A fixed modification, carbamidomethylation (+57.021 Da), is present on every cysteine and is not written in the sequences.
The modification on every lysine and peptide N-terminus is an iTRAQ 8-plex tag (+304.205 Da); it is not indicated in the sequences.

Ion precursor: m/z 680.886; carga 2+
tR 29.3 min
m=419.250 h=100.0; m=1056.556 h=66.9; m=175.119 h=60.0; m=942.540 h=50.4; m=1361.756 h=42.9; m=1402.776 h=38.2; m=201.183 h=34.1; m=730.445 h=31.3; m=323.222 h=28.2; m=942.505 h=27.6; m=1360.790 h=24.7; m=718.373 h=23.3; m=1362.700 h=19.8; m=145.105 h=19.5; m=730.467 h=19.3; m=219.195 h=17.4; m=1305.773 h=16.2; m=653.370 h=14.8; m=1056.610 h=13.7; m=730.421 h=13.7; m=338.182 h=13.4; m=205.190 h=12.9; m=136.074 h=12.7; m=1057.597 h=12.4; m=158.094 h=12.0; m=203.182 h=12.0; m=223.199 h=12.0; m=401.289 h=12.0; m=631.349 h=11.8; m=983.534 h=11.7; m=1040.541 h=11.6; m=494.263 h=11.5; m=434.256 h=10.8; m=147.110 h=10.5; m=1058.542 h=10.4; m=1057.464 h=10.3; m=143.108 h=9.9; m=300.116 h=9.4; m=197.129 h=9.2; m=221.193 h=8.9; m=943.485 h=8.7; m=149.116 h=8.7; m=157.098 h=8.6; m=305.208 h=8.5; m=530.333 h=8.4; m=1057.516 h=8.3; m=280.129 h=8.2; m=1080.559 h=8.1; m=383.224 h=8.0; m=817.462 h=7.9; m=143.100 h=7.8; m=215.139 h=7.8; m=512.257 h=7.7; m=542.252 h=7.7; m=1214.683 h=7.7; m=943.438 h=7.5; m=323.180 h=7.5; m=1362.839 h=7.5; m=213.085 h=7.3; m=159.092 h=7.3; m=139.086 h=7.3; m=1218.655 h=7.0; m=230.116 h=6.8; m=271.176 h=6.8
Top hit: NPDSLELIR
Confidence: 0.99
Modified residues: only the fixed ones; Chemical formula: C52[13C]7H101N16[15N]O19; Calculated mass: 1359.7665 Da; Protein match: Argininosuccinate lyase (ASL, A0ABI7XXS6); Residues: 289-297; Organism: Felis catus; Measured neutral mass: 1359.757 Da
Fragment annotation: 158.094 y(1)-NH3, 175.119 y(1), 271.176 y(2)-NH3, 401.289 y(3), 419.250 b(1), 530.333 y(4), 542.252 int. PDSLE, 631.349 b(3), 718.373 b(4), 730.445 y(6), 942.505 b(6)-H2O, 942.540 y(8), 943.485 b(6)-NH3, 1056.556 b(7)-NH3, 1360.790 p

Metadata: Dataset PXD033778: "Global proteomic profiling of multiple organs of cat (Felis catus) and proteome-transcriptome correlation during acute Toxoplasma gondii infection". Organism(s): Felis catus. Sample conditions: time: 7 days post-infection. Enzyme used for proteolysis: trypsin. Acquired on TripleTOF 5600.